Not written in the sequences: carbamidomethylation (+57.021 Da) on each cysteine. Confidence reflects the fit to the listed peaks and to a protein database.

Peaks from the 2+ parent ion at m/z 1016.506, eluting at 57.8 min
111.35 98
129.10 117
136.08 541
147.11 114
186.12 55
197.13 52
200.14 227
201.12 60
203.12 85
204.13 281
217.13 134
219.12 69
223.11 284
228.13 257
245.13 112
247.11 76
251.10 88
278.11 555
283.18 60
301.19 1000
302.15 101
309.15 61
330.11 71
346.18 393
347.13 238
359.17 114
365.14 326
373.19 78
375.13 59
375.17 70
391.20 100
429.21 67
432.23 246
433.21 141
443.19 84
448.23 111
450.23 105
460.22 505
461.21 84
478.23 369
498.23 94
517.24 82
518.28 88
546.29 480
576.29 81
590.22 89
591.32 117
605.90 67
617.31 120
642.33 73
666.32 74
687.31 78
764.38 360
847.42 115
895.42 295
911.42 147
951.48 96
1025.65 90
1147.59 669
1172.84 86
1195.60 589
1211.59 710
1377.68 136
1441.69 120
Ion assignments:
* 129.10 = y1-H2O
* 136.08 = imm Y
* 147.11 = y1
* 186.12 = y2-H2O
* 201.12 = b2
* 204.13 = y2
* 283.18 = y3-H2O
* 301.19 = y3
* 302.15 = internal PFG
* 346.18 = b3-H2O
* 347.13 = internal SYN-H2O
* 365.14 = internal SYN
* 373.19 = internal GPFA
* 391.20 = internal YNI
* 432.23 = y4
* 450.23 = a4
* 460.22 = b4-H2O
* 478.23 = b4
* 591.32 = b5
* 617.31 = internal PFGPFA
* 951.48 = y9
* 1195.60 = y11
* 1441.69 = y13
Match: LSYNIM(ox)VPFGPFAFMPGK (prob. 98%)
Formula: C98H142N20O23S2
Calculated monoisotopic mass: 2030.9998 Da
Intensity explained: 46%
Backbone bonds with an ion: 9 of 17
Species: Homo sapiens
Precursor neutral mass: 2030.997 Da

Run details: The sample was obtained from Homo sapiens. Cleaved with trypsin. Acquired with HCD fragmentation.